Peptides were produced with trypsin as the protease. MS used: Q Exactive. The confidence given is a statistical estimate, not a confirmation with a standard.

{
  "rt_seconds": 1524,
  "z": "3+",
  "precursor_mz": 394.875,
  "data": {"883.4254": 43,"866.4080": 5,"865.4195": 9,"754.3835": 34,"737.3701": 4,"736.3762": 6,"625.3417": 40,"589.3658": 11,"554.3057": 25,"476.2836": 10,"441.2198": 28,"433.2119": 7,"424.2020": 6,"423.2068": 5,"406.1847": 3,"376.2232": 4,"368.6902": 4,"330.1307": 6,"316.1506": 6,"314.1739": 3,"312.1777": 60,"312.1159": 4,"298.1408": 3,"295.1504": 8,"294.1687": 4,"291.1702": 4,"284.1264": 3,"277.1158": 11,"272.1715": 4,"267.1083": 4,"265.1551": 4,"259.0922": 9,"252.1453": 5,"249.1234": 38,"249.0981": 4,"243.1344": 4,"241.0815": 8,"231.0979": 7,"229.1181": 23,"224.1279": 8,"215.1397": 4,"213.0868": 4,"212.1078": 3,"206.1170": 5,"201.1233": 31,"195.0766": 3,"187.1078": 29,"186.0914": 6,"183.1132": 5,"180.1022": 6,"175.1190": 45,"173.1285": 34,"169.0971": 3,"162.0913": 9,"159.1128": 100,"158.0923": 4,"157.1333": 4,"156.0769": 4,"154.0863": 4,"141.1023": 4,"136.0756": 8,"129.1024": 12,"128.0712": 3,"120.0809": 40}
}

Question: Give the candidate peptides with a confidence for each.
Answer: ISVEEALEHR
Confidence in the match: 0.99

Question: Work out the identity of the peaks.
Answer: {"y1": 175.1190, "y2": 312.1777, "y3": 441.2198, "y4": 554.3057, "y5": 625.3417, "y6": 754.3835, "y7": 883.4254, "b2": 201.1233, "y1-NH3": 158.0923, "y2-H2O": 294.1687, "y2-NH3": 295.1504, "y3-H2O": 423.2068, "y3-H2O 2+": 212.1078, "y6-H2O": 736.3762, "y6-H2O 2+": 368.6902, "y7-H2O": 865.4195, "y7-NH3": 866.4080, "y7-H2O 2+": 433.2119, "b2-H2O": 183.1132, "a2": 173.1285, "internal SV-CO": 159.1128, "internal SV-H2O": 169.0971, "internal SV": 187.1078, "internal LE-CO": 215.1397, "internal VE": 229.1181, "internal EE-CO": 231.0979, "internal EE-H2O": 241.0815, "internal LE": 243.1344, "internal EH-H2O": 249.0981, "internal EE": 259.0922, "internal EH": 267.1083, "internal SVE-H2O": 298.1408, "internal SVE": 316.1506, "internal EEA": 330.1307}